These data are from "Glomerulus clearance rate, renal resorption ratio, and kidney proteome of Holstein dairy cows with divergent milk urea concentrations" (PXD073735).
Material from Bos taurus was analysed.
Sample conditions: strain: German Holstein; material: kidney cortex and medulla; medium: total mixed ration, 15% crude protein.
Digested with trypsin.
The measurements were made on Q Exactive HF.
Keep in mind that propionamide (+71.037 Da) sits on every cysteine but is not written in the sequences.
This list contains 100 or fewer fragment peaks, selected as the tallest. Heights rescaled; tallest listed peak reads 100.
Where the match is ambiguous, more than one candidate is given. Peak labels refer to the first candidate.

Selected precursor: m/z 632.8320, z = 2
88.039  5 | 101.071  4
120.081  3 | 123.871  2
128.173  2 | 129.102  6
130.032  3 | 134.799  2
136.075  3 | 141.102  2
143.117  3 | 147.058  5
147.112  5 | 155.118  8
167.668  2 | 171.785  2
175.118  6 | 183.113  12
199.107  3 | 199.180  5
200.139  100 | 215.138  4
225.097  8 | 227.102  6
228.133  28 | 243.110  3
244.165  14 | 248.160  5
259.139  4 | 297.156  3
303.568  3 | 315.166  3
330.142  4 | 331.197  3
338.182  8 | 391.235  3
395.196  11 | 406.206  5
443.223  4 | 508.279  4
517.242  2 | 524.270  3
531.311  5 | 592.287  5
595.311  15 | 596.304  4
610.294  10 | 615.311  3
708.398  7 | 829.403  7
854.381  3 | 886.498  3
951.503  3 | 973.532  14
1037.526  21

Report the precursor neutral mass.
1263.649 Da [(m/z − 1.00728) × 2].

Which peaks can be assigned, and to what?
| m/z | ion |
|---|---|
| 147.112 | y1 +K |
| 248.160 | y2 +T |
| 395.196 | y3 +M[Oxidation] |
| 508.279 | y4 +I |
| 595.311 | y5 +S |
| 708.398 | y6 +L |
| 1037.526 | y9 +SNQ |
| 228.133 | b2 +NI |
| 315.166 | b3 +S |
| 129.102 | y1-H2O |
| 331.197 | y3-CH4SO |
| 531.311 | y5-CH4SO |
| 886.498 | y8-CH4SO |
| 973.532 | y9-CH4SO |
| 297.156 | b3-H2O |
| 200.139 | a2 |
| 243.110 | internal-NQ |
| 330.142 | internal-SNQ |
| 443.223 | internal-ISNQ |
| 101.071 | imm. Q |

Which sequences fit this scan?
NISNQLSIM[Oxidation]TK
Confidence in the match: high, 99%

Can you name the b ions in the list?
b2 and b3.

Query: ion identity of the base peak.
m/z 200.139 is labelled a2, which refers to the first 2 residues (NI), charge 1+, minus CO.